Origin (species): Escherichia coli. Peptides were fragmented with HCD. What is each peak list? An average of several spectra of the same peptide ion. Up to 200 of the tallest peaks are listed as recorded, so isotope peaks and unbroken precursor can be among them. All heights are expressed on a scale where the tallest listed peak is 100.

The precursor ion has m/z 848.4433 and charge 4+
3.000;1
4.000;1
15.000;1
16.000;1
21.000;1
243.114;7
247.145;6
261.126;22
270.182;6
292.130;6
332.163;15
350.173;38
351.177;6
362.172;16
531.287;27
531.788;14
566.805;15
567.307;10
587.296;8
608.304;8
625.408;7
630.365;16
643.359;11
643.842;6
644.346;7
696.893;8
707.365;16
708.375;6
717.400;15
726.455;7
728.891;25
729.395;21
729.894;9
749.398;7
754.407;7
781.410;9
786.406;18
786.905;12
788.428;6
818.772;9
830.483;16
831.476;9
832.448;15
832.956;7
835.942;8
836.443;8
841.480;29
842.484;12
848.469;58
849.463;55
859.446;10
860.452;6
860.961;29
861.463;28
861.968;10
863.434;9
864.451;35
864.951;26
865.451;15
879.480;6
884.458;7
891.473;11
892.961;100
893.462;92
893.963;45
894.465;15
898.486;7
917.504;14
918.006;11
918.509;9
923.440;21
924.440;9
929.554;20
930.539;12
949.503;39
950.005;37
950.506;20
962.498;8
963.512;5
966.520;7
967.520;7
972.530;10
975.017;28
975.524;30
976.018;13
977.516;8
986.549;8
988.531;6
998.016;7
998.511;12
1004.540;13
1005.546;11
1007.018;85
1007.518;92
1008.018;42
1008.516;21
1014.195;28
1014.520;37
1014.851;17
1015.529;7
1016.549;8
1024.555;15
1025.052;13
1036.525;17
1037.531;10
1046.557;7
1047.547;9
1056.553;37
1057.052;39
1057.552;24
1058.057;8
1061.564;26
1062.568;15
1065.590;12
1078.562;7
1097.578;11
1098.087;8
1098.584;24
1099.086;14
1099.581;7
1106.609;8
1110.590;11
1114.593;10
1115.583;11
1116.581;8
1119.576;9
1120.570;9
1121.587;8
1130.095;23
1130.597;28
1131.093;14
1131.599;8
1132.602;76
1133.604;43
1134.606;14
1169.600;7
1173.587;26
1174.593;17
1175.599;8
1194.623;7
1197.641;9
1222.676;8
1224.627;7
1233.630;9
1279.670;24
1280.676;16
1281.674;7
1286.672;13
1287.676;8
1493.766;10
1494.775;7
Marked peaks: 707.365 [y5]; 923.440 [y7 +TD]; 1036.525 [y8 +I]; 1173.587 [y9 +H]; 587.296 [y9 2+]; 1286.672 [y10 +L]; 643.842 [y10 2+]; 728.891 [y12 2+ +GL]; 786.406 [y13 2+ +D]; 835.942 [y14 2+ +V]; 864.451 [y15 2+ +G]; 892.961 [y16 2+ +G]; 949.503 [y17 2+ +L]; 1007.018 [y18 2+ +D]; 1056.553 [y19 2+ +V]; 1130.095 [y20 2+ +F]; 270.182 [b3 +GIV]; 625.408 [b6 +KNL]; 726.455 [b7 +T]; 841.480 [b8 +D]; 1004.540 [b9 +Y]; 1061.564 [b10 +G]; 531.287 [b10 2+]; 1132.602 [b11 +A]; 566.805 [b11 2+]; 1279.670 [b12 +F]; 1493.766 [b14 +VD]; 832.448 [b16 2+ +LG]; 643.359 [y5-CH4SO]; 859.446 [y7-CH4SO]; 972.530 [y8-CH4SO]; 1222.676 [y10-CH4SO]; 696.893 [y12-CH4SO 2+]; 754.407 [y13-CH4SO 2+]; 860.961 [y16-CH4SO 2+]; 917.504 [y17-CH4SO 2+]; 975.017 [y18-CH4SO 2+]; 998.016 [y18-H2O 2+]; 1024.555 [y19-CH4SO 2+]; 1047.547 [y19-H2O 2+]; 1098.087 [y20-CH4SO 2+]; 1114.593 [b11-H2O]; 1115.583 [b11-NH3]; 1169.600 [b23-NH3 2+]; 247.145 [internal FV]; 292.130 [internal YGA]; 362.172 [internal FVD]; 531.788 [b10 2+ iso1]; 567.307 [b11 2+ iso1]; 644.346 [y10 2+ iso1]; 708.375 [y5 iso1]; 729.395 [y12 2+ iso1]; 729.894 [y12 2+ iso2]; 786.905 [y13 2+ iso1]; 832.956 [b16 2+ iso1]; 836.443 [y14 2+ iso1]; 842.484 [b8 iso1]; 860.452 [y7-CH4SO iso1]; 861.463 [y16-CH4SO 2+ iso1]; 861.968 [y16-CH4SO 2+ iso2]; 864.951 [y15 2+ iso1]; 865.451 [y15 2+ iso2]; 893.462 [y16 2+ iso1]; 893.963 [y16 2+ iso2]; 894.465 [y16 2+ iso3]; 918.006 [y17-CH4SO 2+ iso1]; 918.509 [y17-CH4SO 2+ iso2]; 924.440 [y7 iso1]; 950.005 [y17 2+ iso1]; 950.506 [y17 2+ iso2]; 975.524 [y18-CH4SO 2+ iso1]; 976.018 [y18-CH4SO 2+ iso2]; 998.511 [y18-H2O 2+ iso1]; 1005.546 [b9 iso1]; 1007.518 [y18 2+ iso1]; 1008.018 [y18 2+ iso2]; 1008.516 [y18 2+ iso3]; 1025.052 [y19-CH4SO 2+ iso1]; 1037.531 [y8 iso1]; 1057.052 [y19 2+ iso1]; 1057.552 [y19 2+ iso2]; 1058.057 [y19 2+ iso3]; 1062.568 [b10 iso1]; 1116.581 [b11-NH3 iso1]; 1130.597 [y20 2+ iso1]; 1131.093 [y20 2+ iso2]; 1131.599 [y20 2+ iso3]; 1133.604 [b11 iso1]; 1134.606 [b11 iso2]; 1174.593 [y9 iso1]; 1175.599 [y9 iso2]; 1280.676 [b12 iso1]; 1281.674 [b12 iso2]; 1287.676 [y10 iso1]; 1494.775 [b14 iso1]
Sequences that fit: {"GIVKNLTDYGAFVDLGGVDGLLHITDM[Oxidation]AWKR": 0.98}
Mods: oxidation on M27; Formula: C153H240N40O45S; Explained intensity: 74%; Bonds covered: 20 of 30; From protein: Small ribosomal subunit protein bS1 (rpsA, P0AG67); Residues: 197-227; Residues whose order the peaks leave open: G1-V3, K4-L6, G20-L21, T25-D26, M27-R31